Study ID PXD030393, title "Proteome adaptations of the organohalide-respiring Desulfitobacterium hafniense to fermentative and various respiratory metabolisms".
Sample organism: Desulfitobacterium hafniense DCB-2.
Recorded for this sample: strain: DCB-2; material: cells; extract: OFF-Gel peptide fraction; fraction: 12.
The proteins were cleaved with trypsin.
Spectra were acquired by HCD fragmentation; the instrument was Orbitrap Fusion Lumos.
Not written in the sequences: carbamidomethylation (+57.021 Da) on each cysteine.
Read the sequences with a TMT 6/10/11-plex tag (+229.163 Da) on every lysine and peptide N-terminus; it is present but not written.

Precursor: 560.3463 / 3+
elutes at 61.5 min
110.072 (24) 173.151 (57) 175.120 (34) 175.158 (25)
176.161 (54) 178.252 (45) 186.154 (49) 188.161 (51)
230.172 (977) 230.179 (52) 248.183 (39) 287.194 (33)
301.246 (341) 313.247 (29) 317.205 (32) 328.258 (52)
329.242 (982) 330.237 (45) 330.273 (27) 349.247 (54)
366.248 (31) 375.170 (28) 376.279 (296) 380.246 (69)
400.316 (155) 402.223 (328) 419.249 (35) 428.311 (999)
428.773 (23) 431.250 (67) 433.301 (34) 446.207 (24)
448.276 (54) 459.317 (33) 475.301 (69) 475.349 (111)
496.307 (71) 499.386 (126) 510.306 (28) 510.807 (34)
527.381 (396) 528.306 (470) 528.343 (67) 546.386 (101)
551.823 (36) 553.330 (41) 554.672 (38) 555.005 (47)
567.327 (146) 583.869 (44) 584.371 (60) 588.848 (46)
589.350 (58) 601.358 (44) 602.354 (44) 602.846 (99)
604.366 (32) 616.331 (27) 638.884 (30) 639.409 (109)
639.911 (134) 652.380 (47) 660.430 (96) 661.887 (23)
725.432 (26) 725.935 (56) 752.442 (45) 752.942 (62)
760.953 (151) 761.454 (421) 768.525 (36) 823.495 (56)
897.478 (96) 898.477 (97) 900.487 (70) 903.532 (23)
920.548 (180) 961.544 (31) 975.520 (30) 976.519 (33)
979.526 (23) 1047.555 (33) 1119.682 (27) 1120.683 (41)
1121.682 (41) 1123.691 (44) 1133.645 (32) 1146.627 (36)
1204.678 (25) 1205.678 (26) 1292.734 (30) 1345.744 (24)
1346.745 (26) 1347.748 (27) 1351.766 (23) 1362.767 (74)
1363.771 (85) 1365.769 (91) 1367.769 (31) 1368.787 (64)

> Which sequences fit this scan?
GDKPYNAVK (99%)

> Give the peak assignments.
ion	m/z
cleaved tag	230.172
b2	402.223
y1	376.279
y6	920.548
b6(2+)	567.327
y7(2+) isotope	639.911
y2	475.349
y7(2+)	639.409
y3	546.386
b7(2+)	602.846
y4	660.430
b3(2+)	380.246
y5	823.495
b8(2+)	652.380
precursor-NH3(3+) isotope	555.005
precursor-NH3(3+)	554.672
b5(2+) isotope	510.807
b1	287.194
b6	1133.645
b5(2+)	510.306
b7 isotope	1205.678
b7	1204.678
b4(2+)	428.773

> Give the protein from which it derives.
ATP-dependent endonuclease of the OLD family-like protein (Dhaf_4449, B8FVQ2), residues 498 to 506.

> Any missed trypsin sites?
No, none.